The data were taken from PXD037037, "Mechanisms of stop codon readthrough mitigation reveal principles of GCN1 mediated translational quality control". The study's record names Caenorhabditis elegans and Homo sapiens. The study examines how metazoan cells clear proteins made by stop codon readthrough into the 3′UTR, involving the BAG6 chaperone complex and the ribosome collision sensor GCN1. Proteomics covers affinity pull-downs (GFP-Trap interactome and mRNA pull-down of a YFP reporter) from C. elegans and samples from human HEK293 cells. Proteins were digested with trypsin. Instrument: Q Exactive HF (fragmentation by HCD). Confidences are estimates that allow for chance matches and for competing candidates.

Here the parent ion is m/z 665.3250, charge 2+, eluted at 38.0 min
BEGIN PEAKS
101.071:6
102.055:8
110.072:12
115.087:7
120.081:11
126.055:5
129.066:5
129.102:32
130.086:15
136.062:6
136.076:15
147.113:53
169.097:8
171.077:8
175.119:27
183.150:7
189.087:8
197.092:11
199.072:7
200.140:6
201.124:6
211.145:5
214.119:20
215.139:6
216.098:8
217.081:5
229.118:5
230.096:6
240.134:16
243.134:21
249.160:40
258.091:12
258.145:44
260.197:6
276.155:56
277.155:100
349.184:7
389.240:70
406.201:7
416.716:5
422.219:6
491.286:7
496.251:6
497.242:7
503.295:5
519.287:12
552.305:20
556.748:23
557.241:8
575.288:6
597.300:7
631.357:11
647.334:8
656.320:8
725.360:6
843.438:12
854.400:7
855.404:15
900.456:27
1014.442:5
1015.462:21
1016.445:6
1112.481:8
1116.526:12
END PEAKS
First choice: VNTDGPDQNTLR, 99%
Molecular formula: C53H88N18O22 | Theoretical neutral mass: 1328.6321 Da | Mass error: +2.5 ppm | Source protein: Mesocentin (dig-1, Q09165) | Taxon: Caenorhabditis elegans | Precursor neutral mass: 1328.635 Da | Order not shown by the fragments: V1-N2, T3-D4, P6-D7, N9-L11
Fragment assignments: 101.071 -> Q immonium; 175.119 -> y1; 197.092 -> b2-NH3; 214.119 -> b2; 422.219 -> y7 2+; 503.295 -> y4; 631.357 -> y5; 656.320 -> parent-H2O 2+; 843.438 -> y7; 900.456 -> y8; 1116.526 -> y10